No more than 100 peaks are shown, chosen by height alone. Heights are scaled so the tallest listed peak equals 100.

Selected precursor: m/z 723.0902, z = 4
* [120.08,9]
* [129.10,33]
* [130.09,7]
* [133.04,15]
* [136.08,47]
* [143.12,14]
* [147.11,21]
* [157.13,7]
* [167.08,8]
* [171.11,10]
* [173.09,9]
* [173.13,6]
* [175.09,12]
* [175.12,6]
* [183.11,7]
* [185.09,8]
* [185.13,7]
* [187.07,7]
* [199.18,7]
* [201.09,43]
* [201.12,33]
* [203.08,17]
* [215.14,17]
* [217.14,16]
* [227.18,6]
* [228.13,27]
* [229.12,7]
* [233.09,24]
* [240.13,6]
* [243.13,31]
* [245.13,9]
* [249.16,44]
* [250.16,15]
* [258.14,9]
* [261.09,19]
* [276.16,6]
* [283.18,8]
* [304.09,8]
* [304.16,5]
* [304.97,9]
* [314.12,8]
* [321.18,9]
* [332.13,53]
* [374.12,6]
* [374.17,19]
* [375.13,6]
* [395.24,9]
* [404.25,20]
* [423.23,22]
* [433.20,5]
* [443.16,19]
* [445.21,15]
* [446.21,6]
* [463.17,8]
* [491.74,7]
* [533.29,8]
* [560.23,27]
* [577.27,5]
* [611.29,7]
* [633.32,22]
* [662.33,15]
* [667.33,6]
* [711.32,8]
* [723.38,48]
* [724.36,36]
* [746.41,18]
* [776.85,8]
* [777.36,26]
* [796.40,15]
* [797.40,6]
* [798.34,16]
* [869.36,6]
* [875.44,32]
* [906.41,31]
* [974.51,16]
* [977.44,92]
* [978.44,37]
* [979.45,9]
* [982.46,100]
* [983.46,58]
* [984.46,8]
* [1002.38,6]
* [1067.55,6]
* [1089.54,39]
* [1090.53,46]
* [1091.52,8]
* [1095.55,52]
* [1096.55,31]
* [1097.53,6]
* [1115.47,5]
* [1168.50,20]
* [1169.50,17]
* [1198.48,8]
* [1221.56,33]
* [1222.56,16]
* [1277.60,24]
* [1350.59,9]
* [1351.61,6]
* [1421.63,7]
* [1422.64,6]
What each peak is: y1 (147.11), y2 (276.16), y3 (404.25), y4 (533.29), y5 (662.33), y6 (777.36), y7 (906.41), y8 (977.44), y9 (1090.53), y10 (1221.56), y10++ (611.29), y11 (1350.59), y12 (1421.63), y12++ (711.32), y13++ (776.85), b2 (185.13), b4 (423.23), b7 (796.40), b9 (982.46), b9++ (491.74), b10 (1095.55), y1-H2O (129.10), y1-NH3 (130.09), y2-H2O (258.14), a2 (157.13), a4 (395.24), a10 (1067.55), internal EMA-H2O (314.12), internal EMA (332.13), internal EDE (374.12), internal PFE (374.17), internal PFEA (445.21), internal MAEM (463.17), internal PFEAD (560.23), immonium F (120.08), internal PFEA M+1 (446.21), b7 M+1 (797.40), y8 M+1 (978.44), y8 M+2 (979.45), b9 M+1 (983.46), b9 M+2 (984.46), y9 M+1 (1091.52), b10 M+1 (1096.55), y10 M+1 (1222.56), y12 M+1 (1422.64)
Best hit: LATHPFEADLLEMAEMIAEDEEKEK - secure, 99%
Modifications: none
Monoisotopic mass: 2888.3460 Da
Share of listed intensity explained: 52%
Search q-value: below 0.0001
Species: Mus musculus
Precursor neutral mass: 2888.332 Da

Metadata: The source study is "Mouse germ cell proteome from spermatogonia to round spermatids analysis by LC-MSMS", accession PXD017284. Species: Mus musculus. The sample: material: male germ cells; fraction: fraction 1. Digestion protease: trypsin. MS/MS on Q Exactive HF, fragmentation by HCD.